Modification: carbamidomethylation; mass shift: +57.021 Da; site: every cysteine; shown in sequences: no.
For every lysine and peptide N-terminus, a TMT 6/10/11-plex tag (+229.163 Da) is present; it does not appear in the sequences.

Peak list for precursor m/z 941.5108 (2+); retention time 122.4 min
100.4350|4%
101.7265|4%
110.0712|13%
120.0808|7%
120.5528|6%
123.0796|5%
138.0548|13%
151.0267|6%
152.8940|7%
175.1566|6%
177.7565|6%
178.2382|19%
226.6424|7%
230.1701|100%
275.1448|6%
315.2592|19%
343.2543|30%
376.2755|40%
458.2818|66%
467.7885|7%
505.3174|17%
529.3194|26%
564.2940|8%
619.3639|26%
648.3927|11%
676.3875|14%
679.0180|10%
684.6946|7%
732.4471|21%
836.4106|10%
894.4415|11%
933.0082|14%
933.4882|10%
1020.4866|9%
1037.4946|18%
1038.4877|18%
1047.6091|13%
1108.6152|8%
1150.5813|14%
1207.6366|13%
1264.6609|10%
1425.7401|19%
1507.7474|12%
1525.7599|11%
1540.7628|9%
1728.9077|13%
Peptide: IDAFCGGSIINEK
Certainty: 0.99
Chemical formula: C77[13C]8H138N18[15N]2O25S
Calculated mass: 1881.0072 Da
Error: -0.1 ppm
Share of listed intensity explained: 58%
Bond coverage: 10 of 12
Source protein: Coagulation factor IX (F9, Q6SA95)
Residues the ladder does not order: G6-S8
Fragment ions:
120.0808	immonium F
230.1701	cleaved tag
315.2592	a1
343.2543	b1
376.2755	y1
458.2818	b2
505.3174	y2
529.3194	b3
619.3639	y3
648.3927	a4
676.3875	b4
732.4471	y4
836.4106	b5
1037.4946	b8
1150.5813	b9

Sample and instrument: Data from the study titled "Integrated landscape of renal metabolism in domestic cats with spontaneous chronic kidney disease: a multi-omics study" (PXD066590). The sample is from Felis catus. Recorded for this sample: material: kidney medulla. Cleaved with trypsin. Spectra were acquired on Orbitrap Fusion Lumos.